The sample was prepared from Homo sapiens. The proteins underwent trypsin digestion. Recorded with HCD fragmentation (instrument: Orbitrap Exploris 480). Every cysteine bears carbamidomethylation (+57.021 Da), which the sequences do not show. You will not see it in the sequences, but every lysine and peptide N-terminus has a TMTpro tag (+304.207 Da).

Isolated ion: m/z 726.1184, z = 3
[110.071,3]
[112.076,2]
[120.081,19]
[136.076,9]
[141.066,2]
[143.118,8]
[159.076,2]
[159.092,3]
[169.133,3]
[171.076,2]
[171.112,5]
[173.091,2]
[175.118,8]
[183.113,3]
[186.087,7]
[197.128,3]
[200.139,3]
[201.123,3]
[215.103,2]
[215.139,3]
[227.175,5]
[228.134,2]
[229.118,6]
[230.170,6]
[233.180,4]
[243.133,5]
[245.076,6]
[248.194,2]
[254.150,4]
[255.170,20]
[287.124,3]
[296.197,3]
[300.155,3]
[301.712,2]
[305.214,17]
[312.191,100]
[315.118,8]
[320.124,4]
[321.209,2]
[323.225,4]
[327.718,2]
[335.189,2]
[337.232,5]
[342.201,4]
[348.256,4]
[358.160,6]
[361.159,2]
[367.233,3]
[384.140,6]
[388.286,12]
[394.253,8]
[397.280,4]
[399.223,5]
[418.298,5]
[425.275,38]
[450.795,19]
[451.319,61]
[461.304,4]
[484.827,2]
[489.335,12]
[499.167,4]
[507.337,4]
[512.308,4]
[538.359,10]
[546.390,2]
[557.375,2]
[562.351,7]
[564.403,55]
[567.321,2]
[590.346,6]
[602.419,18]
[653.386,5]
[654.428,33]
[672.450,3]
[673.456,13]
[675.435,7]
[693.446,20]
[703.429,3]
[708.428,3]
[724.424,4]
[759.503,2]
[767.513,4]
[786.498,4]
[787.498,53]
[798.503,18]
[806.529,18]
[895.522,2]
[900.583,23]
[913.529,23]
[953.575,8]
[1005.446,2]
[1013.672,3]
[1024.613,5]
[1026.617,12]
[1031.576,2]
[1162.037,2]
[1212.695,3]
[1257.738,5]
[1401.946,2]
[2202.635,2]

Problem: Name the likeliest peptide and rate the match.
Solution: IAIANIIDEIIEKL, probability 99%

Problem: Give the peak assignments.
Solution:
- cleaved tag, 305.214
- int IID, 342.201
- int IDE, 358.160
- b1+, 418.298
- b2+, 489.335
- y2-H2O+, 546.390
- y2+, 564.403
- b3+, 602.419
- b4+, 673.456
- y3-H2O+, 675.435
- y3+, 693.446
- a5+, 759.503
- b5+, 787.498
- y4+, 806.529
- b6+, 900.583
- b7+, 1013.672
- b9+, 1257.738